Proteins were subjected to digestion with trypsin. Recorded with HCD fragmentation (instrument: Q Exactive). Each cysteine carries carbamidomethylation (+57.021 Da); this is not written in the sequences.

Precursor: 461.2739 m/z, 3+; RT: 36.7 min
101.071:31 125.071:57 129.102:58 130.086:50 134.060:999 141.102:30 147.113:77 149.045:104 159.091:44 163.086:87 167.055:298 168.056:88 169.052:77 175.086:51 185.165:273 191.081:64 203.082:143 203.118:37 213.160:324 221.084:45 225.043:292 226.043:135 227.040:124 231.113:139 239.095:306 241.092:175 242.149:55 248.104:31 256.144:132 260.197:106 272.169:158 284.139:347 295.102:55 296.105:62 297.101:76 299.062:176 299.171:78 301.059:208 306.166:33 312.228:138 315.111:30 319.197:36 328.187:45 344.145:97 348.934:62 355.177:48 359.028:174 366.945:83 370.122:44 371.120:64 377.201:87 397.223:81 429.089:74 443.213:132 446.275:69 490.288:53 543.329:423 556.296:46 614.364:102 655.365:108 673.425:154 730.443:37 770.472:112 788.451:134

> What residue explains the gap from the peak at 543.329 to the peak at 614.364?
A gap of 71.035 fits alanine (A), residue mass 71.037.

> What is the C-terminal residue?
Lysine [K].

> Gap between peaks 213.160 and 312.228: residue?
Gap: 99.068 | Match: valine (V) | Residue mass: 99.068

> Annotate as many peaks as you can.
y1 (147.113), y2 (260.197), y3 (446.275), y4 (543.329), y4++ (272.169), y5 (614.364), b2 (213.160), b3 (312.228), b6 (655.365), y1-H2O (129.102), y1-NH3 (130.086), y5-NH3++ (299.171), a2 (185.165), int(VLD) (328.187), int(LDD) (344.145), int(APW) (355.177), int(PWI) (397.223), int(VLDD) (443.213), W immonium (159.091)

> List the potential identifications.
LVVLDDLAPWIK
Posterior probability: 99%

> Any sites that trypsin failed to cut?
None present.

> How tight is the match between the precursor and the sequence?
The deviation from the calculated m/z of 461.2745 is -1.3 ppm.

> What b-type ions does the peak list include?
b2, b3 and b6.

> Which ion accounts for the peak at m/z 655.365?
m/z 655.365 is due to b6, that is, the first 6 residues (LVVLDD), charge 1+.